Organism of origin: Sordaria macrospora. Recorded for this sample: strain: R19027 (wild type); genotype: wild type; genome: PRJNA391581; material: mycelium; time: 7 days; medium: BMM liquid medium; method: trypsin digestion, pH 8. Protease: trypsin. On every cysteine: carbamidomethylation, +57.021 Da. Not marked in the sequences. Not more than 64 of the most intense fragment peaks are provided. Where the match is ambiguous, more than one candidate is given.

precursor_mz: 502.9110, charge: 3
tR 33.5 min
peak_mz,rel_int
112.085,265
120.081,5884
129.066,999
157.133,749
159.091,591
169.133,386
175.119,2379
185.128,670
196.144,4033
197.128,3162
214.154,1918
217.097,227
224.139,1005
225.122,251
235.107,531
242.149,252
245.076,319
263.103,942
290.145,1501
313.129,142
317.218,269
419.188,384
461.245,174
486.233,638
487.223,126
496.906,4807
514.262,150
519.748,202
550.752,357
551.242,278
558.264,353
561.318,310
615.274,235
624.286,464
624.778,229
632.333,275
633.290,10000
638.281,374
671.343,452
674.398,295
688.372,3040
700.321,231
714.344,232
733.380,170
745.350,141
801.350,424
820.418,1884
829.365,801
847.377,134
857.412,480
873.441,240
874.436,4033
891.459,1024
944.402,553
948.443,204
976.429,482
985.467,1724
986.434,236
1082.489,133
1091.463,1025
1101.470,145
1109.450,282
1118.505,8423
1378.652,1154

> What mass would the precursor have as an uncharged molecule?
(m/z − 1.00728) × 3 = 1505.711 Da.

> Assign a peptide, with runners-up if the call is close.
QIFDEGELREDR, 99%

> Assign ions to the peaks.
120.081	imm(F)
175.119	y1
214.154	a2
224.139	b2-18
225.122	b2-17
235.107	int(FD-28)
242.149	b2
245.076	int(DE)
263.103	int(FD)
290.145	y2
419.188	y3
486.233	b4-18
487.223	b4-17
496.906	precursor-18^3+
514.262	int(LRED)
550.752	y9-18^2+
551.242	y9-17^2+
558.264	y4-17
615.274	b5-18
624.286	y10-18^2+
624.778	y10-17^2+
633.290	b5
671.343	y5-17
688.372	y5
857.412	y7-17
874.436	y7
985.467	y8-18
1101.470	y9-17
1118.505	y9
1378.652	y11
Probably co-isolated: IASTWEGIK (2+, m/z 502.77): b2 185.128, y3 317.218, b7 745.350, y7 820.418, y8 891.459